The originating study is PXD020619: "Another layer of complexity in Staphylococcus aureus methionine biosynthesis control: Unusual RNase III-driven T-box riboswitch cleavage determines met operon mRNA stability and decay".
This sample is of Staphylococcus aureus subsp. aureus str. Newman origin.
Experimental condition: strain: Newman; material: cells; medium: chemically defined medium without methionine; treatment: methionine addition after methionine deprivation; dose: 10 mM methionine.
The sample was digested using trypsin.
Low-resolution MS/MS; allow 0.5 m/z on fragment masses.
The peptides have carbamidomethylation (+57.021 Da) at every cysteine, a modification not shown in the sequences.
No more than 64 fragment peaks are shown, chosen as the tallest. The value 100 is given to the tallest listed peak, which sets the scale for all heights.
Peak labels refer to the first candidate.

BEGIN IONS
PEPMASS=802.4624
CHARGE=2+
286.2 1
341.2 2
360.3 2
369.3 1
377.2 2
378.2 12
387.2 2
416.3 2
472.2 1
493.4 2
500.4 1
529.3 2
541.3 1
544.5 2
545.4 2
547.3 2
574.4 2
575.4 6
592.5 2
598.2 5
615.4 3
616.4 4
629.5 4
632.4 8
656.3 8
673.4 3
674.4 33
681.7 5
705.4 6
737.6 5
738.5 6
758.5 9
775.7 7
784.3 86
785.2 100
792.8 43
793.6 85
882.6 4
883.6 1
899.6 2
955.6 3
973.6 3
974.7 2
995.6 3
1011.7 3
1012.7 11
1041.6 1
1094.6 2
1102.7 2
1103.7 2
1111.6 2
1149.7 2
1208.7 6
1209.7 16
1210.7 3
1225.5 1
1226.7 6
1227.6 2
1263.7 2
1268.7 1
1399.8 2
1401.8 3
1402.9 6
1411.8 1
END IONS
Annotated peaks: y3 +GK(+8)R(+10) 378.2; y4 +D 493.4; y6 +LV 705.4; y8 +HI 955.6; y10 +HG 1149.7; y13^2 +LVN 738.5; b3 +QLV 341.2; b8 899.6; b10 +LV 1111.6; b11 +D 1226.7; y3-18 360.3; b8-17 882.6; b10-17 1094.6; b11-18 1208.7; b11-17 1209.7; b13-18 1401.8; b13-17 1402.9; a7 758.5; y9 or b9 1012.7; parent-18^2 793.6; b8-17 iso1 883.6; b11-17 iso1 1210.7; b11 iso1 1227.6
Call: QLVNHGHILVDGK(+8)R(+10), confident, 99%
Modifications: a heavy SILAC label on K13 and a heavy SILAC label on R14; Elemental formula: C57[13C]12H116N18[15N]6O19; Calculated mass: 1602.9073 Da; Mass error: +1.8 ppm; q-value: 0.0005; Protein: Small ribosomal subunit protein uS4 (rpsD, A6QHQ3); Observed mass: 1602.910 Da